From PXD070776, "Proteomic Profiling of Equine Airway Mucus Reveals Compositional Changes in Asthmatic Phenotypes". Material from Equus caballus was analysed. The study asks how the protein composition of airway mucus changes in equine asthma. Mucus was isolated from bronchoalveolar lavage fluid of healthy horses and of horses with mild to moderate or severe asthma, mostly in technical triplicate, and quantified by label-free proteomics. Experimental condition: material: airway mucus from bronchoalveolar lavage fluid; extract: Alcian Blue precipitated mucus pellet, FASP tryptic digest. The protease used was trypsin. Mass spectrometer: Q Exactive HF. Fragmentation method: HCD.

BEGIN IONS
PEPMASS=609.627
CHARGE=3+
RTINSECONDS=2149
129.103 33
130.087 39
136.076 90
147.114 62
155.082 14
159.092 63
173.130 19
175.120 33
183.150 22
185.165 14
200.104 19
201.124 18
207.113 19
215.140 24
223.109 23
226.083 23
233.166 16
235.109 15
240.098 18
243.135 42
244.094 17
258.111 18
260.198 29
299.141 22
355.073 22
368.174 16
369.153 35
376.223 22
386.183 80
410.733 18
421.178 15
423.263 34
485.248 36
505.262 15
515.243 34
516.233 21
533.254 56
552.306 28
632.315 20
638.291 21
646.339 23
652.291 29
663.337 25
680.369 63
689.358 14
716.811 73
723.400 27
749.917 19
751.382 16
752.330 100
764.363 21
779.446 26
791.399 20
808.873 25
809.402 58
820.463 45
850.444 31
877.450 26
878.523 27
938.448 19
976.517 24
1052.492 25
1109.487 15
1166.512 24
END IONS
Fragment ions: 147.114 -> y1; 260.198 -> y2; 423.263 -> y3; 552.306 -> y4; 680.369 -> y5; 809.402 -> y6; 938.448 -> y7; 1052.492 -> y8; 200.104 -> b2; 386.183 -> b3; 533.254 -> b4; 646.339 -> b5; 129.103 -> y1-H2O; 130.087 -> y1-NH3; 663.337 -> y5-NH3; 791.399 -> y6-H2O; 368.174 -> b3-H2O; 369.153 -> b3-NH3; 515.243 -> b4-H2O; 516.233 -> b4-NH3; 505.262 -> a4; 215.140 -> int. IE-CO; 226.083 -> int. EN-H2O; 240.098 -> int. EQ-H2O; 243.135 -> int. IE; 244.094 -> int. EN; 258.111 -> int. EQ; 136.076 -> Y immonium; 159.092 -> W immonium
Possible peptides:
* QAWFIENEEQEYIK [0.99]
Modifications: none; Formula: C84H119N19O27; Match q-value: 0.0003; Neutral mass: 1825.859 Da